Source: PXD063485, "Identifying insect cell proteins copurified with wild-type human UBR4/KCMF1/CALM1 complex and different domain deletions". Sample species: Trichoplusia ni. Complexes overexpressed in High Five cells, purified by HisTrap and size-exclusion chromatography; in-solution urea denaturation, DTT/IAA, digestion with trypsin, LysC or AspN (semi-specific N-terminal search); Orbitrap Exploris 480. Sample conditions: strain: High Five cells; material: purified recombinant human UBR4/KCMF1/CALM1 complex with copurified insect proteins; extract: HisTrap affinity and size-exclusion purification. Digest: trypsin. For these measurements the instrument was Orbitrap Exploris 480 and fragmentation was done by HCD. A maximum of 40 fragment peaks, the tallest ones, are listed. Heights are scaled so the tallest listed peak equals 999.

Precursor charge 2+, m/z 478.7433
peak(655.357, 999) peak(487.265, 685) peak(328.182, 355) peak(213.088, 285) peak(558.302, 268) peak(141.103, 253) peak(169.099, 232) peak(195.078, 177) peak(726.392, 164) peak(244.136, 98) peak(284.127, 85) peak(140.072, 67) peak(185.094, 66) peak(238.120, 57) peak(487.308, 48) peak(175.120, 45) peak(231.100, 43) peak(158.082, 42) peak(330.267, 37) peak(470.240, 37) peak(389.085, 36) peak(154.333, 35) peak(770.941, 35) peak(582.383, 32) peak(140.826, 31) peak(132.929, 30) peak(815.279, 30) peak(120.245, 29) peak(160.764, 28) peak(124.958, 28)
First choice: ETAPAPNTR - very high, 99%
Modified residues: none
Chemical formula: C39H65N13O15
Precursor mass error: -0.3 ppm
Bond coverage: 5 of 8
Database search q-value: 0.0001
Observed mass: 955.472 Da
Residues whose order the peaks leave open: E1-T2, P6-T8
Fragment matches:
- 141.103: internal AP-28
- 169.099: internal AP
- 175.120: y1
- 213.088: b2-18
- 231.100: b2
- 244.136: y4^2
- 284.127: b3-18
- 328.182: y6^2
- 470.240: y4-17
- 487.265: y4
- 558.302: y5
- 655.357: y6
- 726.392: y7